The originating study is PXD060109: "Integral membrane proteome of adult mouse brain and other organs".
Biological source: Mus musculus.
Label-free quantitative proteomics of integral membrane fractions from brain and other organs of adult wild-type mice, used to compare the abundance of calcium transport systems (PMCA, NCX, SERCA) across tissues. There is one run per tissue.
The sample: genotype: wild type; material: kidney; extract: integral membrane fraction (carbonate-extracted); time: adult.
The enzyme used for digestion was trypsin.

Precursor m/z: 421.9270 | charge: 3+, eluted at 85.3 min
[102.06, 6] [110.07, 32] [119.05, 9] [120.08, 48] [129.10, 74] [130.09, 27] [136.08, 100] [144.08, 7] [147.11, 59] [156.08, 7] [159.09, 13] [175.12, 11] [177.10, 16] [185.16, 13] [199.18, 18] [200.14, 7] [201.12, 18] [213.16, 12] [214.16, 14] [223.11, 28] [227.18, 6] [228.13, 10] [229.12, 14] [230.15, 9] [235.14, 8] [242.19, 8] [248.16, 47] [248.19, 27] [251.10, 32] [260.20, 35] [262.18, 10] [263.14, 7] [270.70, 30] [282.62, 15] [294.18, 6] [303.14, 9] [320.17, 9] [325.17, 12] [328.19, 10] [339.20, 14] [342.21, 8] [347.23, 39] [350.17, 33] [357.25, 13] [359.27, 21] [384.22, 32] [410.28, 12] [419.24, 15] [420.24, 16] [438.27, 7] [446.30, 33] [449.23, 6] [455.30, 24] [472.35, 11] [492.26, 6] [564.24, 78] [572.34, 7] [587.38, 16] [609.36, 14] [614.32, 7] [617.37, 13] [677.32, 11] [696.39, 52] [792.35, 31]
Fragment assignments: 147.11 y_1+; 347.23 y_3+; 446.30 y_4+; 419.24 y_7++; 242.19 b_2+; 214.16 b_3++; 270.70 b_4++; 129.10 y_1-H2O+; 130.09 y_1-NH3+; 410.28 b_3-NH3+; 262.18 b_4-NH3++; 328.19 internal-DVL; 136.08 imm(Y)
ID: LKK[Carbamidomethyl]IYDVLSK
Confidence: tentative, 55%
Other possibilities: other [tentative, 45%]
Observed mass: 1262.759 Da